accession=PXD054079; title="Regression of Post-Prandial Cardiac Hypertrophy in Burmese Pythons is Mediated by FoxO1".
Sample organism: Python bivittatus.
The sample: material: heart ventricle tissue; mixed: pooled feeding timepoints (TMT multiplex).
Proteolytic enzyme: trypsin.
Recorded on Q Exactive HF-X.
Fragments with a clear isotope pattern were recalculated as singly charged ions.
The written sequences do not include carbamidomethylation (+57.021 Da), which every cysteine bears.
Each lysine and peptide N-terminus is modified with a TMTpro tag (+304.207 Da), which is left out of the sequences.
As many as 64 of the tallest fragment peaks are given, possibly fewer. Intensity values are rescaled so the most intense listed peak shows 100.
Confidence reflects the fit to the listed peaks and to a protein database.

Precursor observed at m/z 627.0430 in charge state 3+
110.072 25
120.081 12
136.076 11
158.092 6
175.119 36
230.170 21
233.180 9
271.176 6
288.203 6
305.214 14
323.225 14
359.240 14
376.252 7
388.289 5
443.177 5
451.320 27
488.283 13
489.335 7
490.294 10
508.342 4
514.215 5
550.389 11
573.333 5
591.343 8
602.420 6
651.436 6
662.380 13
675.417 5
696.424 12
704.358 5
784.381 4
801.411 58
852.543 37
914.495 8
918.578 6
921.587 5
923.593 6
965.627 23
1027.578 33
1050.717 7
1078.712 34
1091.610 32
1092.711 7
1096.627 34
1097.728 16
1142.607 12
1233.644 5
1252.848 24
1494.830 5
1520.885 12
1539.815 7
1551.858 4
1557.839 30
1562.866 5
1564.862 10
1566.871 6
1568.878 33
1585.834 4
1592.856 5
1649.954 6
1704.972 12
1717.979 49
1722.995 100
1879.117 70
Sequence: KDLIPSEEALR
Certainty: 99%
Competing matches: none
Matched intensity: 40%
Backbone bonds with an ion: 9 of 10
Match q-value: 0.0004
Organism: Python bivittatus
Neutral mass: 1878.107 Da
Order not fixed by the main ion series: S6-E7
Peak assignments:
y1-NH3: 158.092
y1: 175.119
y2-NH3: 271.176
y2: 288.203
cleaved tag: 305.214
y3: 359.240
int(PSEE): 443.177
y4: 488.283
int(PSEEA): 514.215
b7++: 696.424
y6: 704.358
y7-NH3: 784.381
y7: 801.411
b2: 852.543
y8: 914.495
b3: 965.627
y9: 1027.578
a4: 1050.717
b4: 1078.712
y10: 1142.607
b8: 1520.885
parent: 1879.117